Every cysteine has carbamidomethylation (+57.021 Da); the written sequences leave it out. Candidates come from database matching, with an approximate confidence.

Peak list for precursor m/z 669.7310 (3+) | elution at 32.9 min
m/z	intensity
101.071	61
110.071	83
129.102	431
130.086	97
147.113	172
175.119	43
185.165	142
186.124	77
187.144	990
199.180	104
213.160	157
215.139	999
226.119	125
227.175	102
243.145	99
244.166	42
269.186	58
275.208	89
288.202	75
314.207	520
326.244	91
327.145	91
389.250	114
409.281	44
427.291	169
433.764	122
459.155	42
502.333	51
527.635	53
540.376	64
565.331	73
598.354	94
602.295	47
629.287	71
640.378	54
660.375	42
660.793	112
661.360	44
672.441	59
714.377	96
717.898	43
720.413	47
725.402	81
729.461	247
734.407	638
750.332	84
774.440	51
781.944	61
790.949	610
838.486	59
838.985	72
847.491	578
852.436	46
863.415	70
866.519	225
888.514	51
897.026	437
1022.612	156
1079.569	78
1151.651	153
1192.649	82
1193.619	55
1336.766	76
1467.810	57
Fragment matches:
mz,ion
147.113,y1+ +K
275.208,y2+ +K
389.250,y3+ +N
502.333,y4+ +I
672.441,y6+ +GL
729.461,y7+ +G
866.519,y8+ +H
433.764,y8++
1022.612,y10+ +GV
1151.651,y11+ +E
640.378,y12++ +K
1336.766,y13+ +G
1467.810,y14+ +M
734.407,y14++
790.949,y15++ +L
847.491,y16++ +L
565.331,y16+++
897.026,y17++ +V
598.354,y17+++
215.139,b2+ +TL
314.207,b3+ +V
427.291,b4+ +L
540.376,b5+ +L
129.102,y1-H2O+
130.086,y1-NH3+
660.375,y13-NH3++
725.402,y14-H2O++
781.944,y15-H2O++
838.486,y16-H2O++
838.985,y16-NH3++
888.514,y17-NH3++
409.281,b4-H2O+
187.144,a2+
185.165,internal LV-CO
186.124,internal GK
199.180,internal LL-CO
213.160,internal LV
227.175,internal LL
243.145,internal NK
326.244,internal LVL
110.071,Imm-H
Best match: TLVLLMGKEGVHGGLINKK [secure]
PTMs: none | Molecular formula: C90H159N25O24S | Theoretical neutral mass: 2006.1711 Da | Species: Homo sapiens | Order not fixed by the main ion series: T1-L2, G10-V11, G14-L15

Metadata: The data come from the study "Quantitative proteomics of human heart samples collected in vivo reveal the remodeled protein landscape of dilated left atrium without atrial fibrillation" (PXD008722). Biological source: Homo sapiens. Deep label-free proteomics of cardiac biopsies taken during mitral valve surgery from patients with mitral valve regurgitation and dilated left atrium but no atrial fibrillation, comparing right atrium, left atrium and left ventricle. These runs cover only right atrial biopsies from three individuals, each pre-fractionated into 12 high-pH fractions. Conditions of this sample: material: right atrium biopsy; clinical group: mitral valve regurgitation; fraction: 7. Enzyme used for proteolysis: trypsin. Instrument: Q Exactive; fragmentation: HCD.